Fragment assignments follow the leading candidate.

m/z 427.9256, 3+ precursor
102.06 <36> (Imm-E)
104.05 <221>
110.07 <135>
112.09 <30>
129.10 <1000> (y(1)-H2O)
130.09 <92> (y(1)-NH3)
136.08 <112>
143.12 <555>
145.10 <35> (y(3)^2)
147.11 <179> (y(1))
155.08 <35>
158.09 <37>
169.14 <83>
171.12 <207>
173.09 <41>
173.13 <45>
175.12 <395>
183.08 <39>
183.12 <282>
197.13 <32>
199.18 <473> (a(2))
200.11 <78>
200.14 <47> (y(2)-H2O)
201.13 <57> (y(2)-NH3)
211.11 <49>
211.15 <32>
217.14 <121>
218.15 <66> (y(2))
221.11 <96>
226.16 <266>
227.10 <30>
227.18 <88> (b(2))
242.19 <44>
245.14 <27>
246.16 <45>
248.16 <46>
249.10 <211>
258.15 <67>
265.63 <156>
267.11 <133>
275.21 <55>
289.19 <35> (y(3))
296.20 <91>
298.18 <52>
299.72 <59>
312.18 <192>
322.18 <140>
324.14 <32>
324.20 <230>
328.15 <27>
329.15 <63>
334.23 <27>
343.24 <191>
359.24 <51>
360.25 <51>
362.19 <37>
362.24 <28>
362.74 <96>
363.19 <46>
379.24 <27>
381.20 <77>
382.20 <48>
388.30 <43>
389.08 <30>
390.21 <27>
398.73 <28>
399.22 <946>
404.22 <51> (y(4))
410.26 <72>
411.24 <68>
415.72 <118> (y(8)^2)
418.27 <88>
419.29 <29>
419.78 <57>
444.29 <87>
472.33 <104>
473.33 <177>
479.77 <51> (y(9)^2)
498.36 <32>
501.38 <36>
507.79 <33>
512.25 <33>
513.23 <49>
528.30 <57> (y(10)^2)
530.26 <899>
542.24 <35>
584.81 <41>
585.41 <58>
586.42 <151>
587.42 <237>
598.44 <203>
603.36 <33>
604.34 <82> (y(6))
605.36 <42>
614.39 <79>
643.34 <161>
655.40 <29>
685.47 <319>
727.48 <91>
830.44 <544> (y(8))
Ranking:
- LLPKPETVDAAK: high
Formula: C58H100N14O18 | Theoretical neutral mass: 1280.7340 Da | Precursor mass error: +16.3 ppm | Share of listed intensity explained: 24% | Cleavages seen: 8 of 11 | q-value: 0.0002 | Observed mass: 1280.755 Da

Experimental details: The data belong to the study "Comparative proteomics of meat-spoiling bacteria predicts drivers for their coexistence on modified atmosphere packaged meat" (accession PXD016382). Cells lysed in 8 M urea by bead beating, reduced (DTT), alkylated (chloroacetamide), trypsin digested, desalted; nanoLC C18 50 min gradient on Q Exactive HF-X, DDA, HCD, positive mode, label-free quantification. Sample details: material: bacterial cells; medium: meat simulation medium; time: exponential growth phase. The protease used was trypsin. The measurements used Q Exactive HF-X as the mass spectrometer and HCD for fragmentation.